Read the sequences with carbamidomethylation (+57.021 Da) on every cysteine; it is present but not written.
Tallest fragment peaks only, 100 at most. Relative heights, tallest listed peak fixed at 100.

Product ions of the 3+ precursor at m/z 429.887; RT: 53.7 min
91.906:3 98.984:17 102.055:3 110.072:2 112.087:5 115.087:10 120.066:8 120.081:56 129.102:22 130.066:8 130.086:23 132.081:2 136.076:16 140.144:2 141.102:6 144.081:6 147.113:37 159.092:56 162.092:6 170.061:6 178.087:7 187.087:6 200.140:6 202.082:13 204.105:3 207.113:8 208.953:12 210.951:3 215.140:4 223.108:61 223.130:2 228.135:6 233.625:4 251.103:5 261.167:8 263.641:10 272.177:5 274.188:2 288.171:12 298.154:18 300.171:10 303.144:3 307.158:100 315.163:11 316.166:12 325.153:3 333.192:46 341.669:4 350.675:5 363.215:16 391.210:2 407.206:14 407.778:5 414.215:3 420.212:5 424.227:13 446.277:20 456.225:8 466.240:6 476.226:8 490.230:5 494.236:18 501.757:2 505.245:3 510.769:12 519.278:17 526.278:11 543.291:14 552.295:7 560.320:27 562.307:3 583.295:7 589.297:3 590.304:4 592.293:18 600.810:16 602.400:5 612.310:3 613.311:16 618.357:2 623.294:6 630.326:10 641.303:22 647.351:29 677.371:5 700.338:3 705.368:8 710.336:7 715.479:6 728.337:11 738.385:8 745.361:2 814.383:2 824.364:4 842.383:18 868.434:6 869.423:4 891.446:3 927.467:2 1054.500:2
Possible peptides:
1. SYRSFSNLWK (0.99)
Modifications: none; Formula: C60H86N16O16; From protein: Zinc finger protein 574 (ZNF574, Q6ZN55); Taxon: Homo sapiens
Interpreted peaks: y1 (147.113); y2 (333.192); y3 (446.277); y4 (560.320); y5 (647.351); y8 2+ (519.278); y9 2+ (600.810); b2 (251.103); b3 (407.206); b3 2+ (204.105); b4 (494.236); b5 (641.303); b6 (728.337); b7 (842.383); y1-H2O (129.102); y1-NH3 (130.086); y2-NH3 (316.166); y4-NH3 (543.291); y5-NH3 (630.326); y8-NH3 2+ (510.769); y9-NH3 2+ (592.293); b4-H2O (476.226); b5-H2O (623.294); b7-H2O (824.364); a2 (223.108); a4 (466.240); a5 (613.311); a6 (700.338); a7 (814.383); internal NL-CO (200.140); internal SN (202.082); internal NL (228.135); internal LW-CO (272.177); internal LW (300.171); internal RSF (391.210); internal NLW (414.215); imm(R-NH3) (112.087); imm(F) (120.081); imm(Y) (136.076); imm(W) (159.092)

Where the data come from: The specimen is from Homo sapiens. Sample details: strain: U2OS; extract: His10-SUMO-2 conjugate purification (denaturing). Digestion: trypsin. The peptide ions were fragmented by HCD.